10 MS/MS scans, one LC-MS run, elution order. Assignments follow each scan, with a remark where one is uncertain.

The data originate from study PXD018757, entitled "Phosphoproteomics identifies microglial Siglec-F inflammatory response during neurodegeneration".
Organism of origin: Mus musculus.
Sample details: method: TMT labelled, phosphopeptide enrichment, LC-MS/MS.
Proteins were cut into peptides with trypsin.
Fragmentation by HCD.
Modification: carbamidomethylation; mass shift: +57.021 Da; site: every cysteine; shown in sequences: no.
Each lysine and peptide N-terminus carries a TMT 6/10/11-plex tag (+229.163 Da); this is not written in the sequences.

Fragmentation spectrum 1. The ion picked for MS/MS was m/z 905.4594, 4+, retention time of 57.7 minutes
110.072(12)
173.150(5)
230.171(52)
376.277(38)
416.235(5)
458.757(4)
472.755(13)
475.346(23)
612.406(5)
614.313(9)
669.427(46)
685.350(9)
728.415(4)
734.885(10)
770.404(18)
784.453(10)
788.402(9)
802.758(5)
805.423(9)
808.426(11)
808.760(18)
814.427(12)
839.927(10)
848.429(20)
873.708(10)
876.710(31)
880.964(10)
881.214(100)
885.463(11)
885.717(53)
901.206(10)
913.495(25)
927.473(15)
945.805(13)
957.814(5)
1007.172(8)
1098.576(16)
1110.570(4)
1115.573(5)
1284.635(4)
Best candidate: GEATAERPGEAAVAS(+79.97)SPSKANGQEN(+0.98)GHVK as its M+1 isotope
Estimated confidence: 0.90
Next best: none found
Marked peaks:
  376.277 y1
  475.346 y2
  612.406 y3
  669.427 y4
  784.453 y5
  913.495 y6
  416.235 b2
  788.402 b6
  472.755 b7++
  1098.576 b9
  614.313 b10++
  685.350 b12++
  734.885 b13++
  770.404 b14++
  927.473 b7-NH3
  848.429 b16-H3PO4++
  110.072 H immonium
  230.171 intact tag

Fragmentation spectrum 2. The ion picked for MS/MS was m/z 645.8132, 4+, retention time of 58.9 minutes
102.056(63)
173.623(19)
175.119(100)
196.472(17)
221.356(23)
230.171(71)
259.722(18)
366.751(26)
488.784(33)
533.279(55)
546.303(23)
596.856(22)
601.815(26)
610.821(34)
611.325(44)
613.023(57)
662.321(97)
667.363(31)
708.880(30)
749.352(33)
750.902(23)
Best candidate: ESSESTNTT(+79.97)IEDEDTKVR as its M+1 isotope
Estimated confidence: 0.70
Next best: ESSESTNT(+79.97)TIEDEDTKVR as its M+1 isotope 0.15; ESSEST(+79.97)NTTIEDEDTKVR as its M+1 isotope 0.10
The fragments leave the site open.
Marked peaks, assuming the first:
  175.119 y1
  366.751 y4++
  488.784 y6++
  546.303 y7++
  610.821 y8++
  667.363 y9++
  533.279 b3
  662.321 b4
  749.352 b5
  601.815 y8-H2O++
  708.880 y10-H3PO4++
  102.056 E immonium
  230.171 intact tag
  611.325 y8++ isotope

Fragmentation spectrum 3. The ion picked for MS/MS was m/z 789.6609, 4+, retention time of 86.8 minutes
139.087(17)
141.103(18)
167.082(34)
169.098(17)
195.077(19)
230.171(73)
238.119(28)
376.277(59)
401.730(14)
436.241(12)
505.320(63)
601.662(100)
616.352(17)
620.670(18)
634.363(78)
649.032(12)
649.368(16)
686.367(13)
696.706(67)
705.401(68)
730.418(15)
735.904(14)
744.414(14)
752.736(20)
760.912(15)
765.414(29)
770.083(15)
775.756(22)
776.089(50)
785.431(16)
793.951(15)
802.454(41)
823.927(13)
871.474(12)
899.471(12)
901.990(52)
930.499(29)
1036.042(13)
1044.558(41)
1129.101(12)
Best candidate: GSGREEEKGVVTNGLDVS(+79.97)PAEEK as its M+1 isotope
Estimated confidence: 0.75
Next best: GSGREEEKGVVT(+79.97)N(+0.98)GLDVSPAEEK 0.10; anything else 0.15
Marked peaks, assuming the first:
  376.277 y1
  505.320 y2
  634.363 y3
  705.401 y4
  802.454 y5
  401.730 y5++
  744.414 b10++
  793.951 b11++
  616.352 y3-H2O
  785.431 y5-NH3
  871.474 y6-H3PO4
  436.241 y6-H3PO4++
  686.367 b9-NH3++
  735.904 b10-NH3++
  230.171 intact tag

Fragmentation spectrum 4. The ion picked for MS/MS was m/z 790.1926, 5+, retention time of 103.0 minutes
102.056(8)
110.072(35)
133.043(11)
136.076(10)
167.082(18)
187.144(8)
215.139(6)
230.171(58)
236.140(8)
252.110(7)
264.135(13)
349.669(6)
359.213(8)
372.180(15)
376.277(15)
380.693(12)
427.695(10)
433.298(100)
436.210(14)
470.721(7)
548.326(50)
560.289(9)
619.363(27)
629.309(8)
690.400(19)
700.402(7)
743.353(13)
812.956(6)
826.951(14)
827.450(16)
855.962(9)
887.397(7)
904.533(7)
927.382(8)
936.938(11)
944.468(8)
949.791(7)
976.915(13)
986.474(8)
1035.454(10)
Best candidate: ESNS(+79.97)NQCVYAAHNSVVIDECKVTLAAN(+0.98)GK
Estimated confidence: 0.90
Next best: none found
Marked peaks:
  376.277 y1
  433.298 y2
  548.326 y3
  619.363 y4
  690.400 y5
  904.533 y7
  359.213 b1
  560.289 b3
  1035.454 b16++
  629.309 b4-H3PO4
  743.353 b5-H3PO4
  887.397 b14-H3PO4++
  927.382 b14-H2O++
  936.938 b15-H3PO4++
  976.915 b15-H2O++
  986.474 b16-H3PO4++
  187.144 int(TL-CO)
  215.139 int(TL)
  252.110 int(HN)
  102.056 E immonium
  110.072 H immonium
  133.043 C(cam) immonium
  136.076 Y immonium
  230.171 intact tag

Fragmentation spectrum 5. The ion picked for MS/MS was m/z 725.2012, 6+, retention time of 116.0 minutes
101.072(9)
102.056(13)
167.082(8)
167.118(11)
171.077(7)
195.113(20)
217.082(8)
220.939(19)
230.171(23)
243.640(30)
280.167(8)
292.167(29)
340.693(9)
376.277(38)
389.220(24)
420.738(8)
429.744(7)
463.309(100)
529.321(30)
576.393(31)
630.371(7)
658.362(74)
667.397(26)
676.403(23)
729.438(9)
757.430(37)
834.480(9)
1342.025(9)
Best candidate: ALDEVTSSQPPPPPPPPPPTQEAQETT(+79.97)PSLDEELSK as its M+1 isotope
Estimated confidence: 0.25
Next best: ALDEVTS(+79.97)SQPPPPPPPPPPTQEAQETTPSLDEELSK as its M+1 isotope 0.10; ALDEVTSS(+79.97)QPPPPPPPPPPTQEAQETTPSLDEELSK as its M+1 isotope 0.10; ALDEVTSSQPPPPPPPPPPTQEAQETTPS(+79.97)LDEELSK as its M+1 isotope 0.05; anything else 0.50
The fragments leave the site open.
Marked peaks, assuming the first:
  376.277 y1
  463.309 y2
  576.393 y3
  834.480 y5
  529.321 b3
  658.362 b4
  757.430 b5
  630.371 a4
  729.438 a5
  167.118 int(PP-CO)
  195.113 int(PP)
  292.167 int(PPP)
  389.220 int(PPPP)
  101.072 Q immonium
  102.056 E immonium
  230.171 intact tag

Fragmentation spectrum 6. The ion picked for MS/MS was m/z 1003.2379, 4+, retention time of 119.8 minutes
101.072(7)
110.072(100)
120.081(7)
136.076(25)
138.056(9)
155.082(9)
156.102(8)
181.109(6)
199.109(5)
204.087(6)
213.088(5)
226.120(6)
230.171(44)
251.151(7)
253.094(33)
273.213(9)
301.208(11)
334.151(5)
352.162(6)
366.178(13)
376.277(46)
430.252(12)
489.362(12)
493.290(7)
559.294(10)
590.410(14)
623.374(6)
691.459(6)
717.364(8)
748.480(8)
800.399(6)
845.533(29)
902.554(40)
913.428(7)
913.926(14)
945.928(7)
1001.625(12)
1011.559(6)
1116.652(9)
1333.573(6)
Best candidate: AEETGM(+15.99)SSEDDGLPRS(+79.97)PPEMSLLHDVGPGTTIK as its M+2 isotope
Estimated confidence: 0.35
Next best: AEETGM(+15.99)S(+79.97)SEDDGLPRSPPEMSLLHDVGPGTTIK as its M+2 isotope 0.20; AEETGM(+15.99)SS(+79.97)EDDGLPRSPPEMSLLHDVGPGTTIK as its M+2 isotope 0.15; AEETGMSSEDDGLPRS(+79.97)PPEM(+15.99)SLLHDVGPGTTIK as its M+2 isotope 0.15; anything else 0.15
The fragments leave the site open.
Marked peaks, assuming the first:
  376.277 y1
  489.362 y2
  590.410 y3
  691.459 y4
  748.480 y5
  845.533 y6
  902.554 y7
  1001.625 y8
  1116.652 y9
  301.208 b1
  430.252 b2
  559.294 b3
  717.364 b5
  800.399 b6-CH4SO
  1333.573 b11-CH4SO
  273.213 a1
  155.082 int(GP)
  251.151 int(LH)
  253.094 int(HD)
  352.162 int(HDV)
  366.178 int(LHD)
  110.072 H immonium
  230.171 intact tag

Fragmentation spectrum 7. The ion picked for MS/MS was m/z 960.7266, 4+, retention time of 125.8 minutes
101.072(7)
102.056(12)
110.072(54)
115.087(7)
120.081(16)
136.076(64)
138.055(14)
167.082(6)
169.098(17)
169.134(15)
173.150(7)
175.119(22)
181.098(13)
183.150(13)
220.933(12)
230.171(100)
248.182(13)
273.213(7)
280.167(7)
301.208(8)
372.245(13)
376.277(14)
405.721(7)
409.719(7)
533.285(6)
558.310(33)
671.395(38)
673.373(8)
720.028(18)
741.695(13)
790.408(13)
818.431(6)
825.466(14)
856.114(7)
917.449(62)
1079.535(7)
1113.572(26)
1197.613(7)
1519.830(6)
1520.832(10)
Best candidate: AAADLM(+15.99)AYCEAHAKEDPLLT(+79.97)PVPASENPFR as its M+1 isotope
Estimated confidence: 0.80
Next best: AAADLM(+15.99)AY(+79.97)CEAHAKEDPLLTPVPASENPFR as its M+1 isotope 0.05
The fragments leave the site open.
Marked peaks, assuming the first:
  175.119 y1
  533.285 y4
  917.449 y8
  1113.572 y10
  301.208 b1
  372.245 b2
  558.310 b4
  671.395 b5
  818.431 b6
  1519.830 y14-H3PO4
  825.466 b7-CH4SO
  273.213 a1
  169.098 int(PA)
  673.373 int(AKED)
  102.056 E immonium
  110.072 H immonium
  120.081 F immonium
  136.076 Y immonium
  230.171 intact tag
  1520.832 y14-H3PO4 isotope

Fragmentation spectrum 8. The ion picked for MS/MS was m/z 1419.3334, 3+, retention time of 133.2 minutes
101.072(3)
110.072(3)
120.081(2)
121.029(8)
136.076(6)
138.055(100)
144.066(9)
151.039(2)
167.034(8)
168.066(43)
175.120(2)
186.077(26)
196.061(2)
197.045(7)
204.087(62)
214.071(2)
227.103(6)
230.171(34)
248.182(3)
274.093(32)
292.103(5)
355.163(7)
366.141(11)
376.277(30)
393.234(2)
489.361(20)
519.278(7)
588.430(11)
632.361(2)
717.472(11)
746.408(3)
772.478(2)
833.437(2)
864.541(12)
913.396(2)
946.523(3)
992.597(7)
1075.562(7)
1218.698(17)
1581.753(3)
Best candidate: YGS(+79.97)LNSLESTSSSGIGSYSTQM(+15.99)SGTDNPEQFEVLK as its M+1 isotope
Estimated confidence: 0.75
Next best: YGS(+79.97)LNSLESTSSSGIGSYSTQM(+15.99)SGTDN(+0.98)PEQFEVLK 0.10; anything else 0.15
Deamidation and a 13C precursor both add about 1 Da.
Marked peaks, assuming the first:
  376.277 y1
  489.361 y2
  588.430 y3
  717.472 y4
  864.541 y5
  992.597 y6
  1218.698 y8
  393.234 b1
  519.278 b3-H3PO4
  632.361 b4-H3PO4
  746.408 b5-H3PO4
  833.437 b6-H3PO4
  913.396 b6-H2O
  946.523 b7-H3PO4
  1075.562 b8-H3PO4
  1581.753 b14-H3PO4
  355.163 int(PEQ)
  101.072 Q immonium
  120.081 F immonium
  136.076 Y immonium
  230.171 intact tag

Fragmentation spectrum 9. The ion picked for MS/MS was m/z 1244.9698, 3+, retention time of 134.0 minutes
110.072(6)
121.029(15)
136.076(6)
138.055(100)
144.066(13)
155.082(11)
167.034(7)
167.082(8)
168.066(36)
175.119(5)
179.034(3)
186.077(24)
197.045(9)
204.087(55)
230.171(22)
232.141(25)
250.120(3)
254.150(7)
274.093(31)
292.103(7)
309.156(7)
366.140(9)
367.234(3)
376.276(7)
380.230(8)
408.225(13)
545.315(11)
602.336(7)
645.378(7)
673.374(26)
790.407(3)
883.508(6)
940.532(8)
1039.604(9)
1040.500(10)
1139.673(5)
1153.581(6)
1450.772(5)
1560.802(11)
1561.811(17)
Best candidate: SLDGAPIGVVDQS(+79.97)PPGEGSVPGPGVISYTTIQDGR as its M+1 isotope
Estimated confidence: 0.80
Next best: SLDGAPIGVVDQSPPGEGS(+79.97)VPGPGVISYTTIQDGR as its M+1 isotope 0.10
The fragments leave the site open.
Marked peaks, assuming the first:
  175.119 y1
  232.141 y2
  790.407 y7
  1040.500 y9
  1153.581 y10
  1560.802 y15
  545.315 b3
  602.336 b4
  673.374 b5
  883.508 b7
  940.532 b8
  1039.604 b9
  1450.772 b13-H3PO4
  645.378 a5
  254.150 int(VPG)
  309.156 int(PGPG)
  367.234 int(PIGV)
  408.225 int(PGPGV)
  136.076 Y immonium
  230.171 intact tag
  1561.811 y15 isotope

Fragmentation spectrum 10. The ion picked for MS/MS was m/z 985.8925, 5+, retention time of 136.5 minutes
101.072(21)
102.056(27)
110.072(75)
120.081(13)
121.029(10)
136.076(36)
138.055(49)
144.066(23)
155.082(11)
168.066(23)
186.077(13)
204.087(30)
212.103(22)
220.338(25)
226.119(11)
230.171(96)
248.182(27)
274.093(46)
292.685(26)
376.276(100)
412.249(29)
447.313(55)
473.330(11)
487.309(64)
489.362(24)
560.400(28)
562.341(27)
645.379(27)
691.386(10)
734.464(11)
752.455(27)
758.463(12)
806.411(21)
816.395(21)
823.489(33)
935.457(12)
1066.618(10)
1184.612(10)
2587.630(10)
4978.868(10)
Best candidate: none found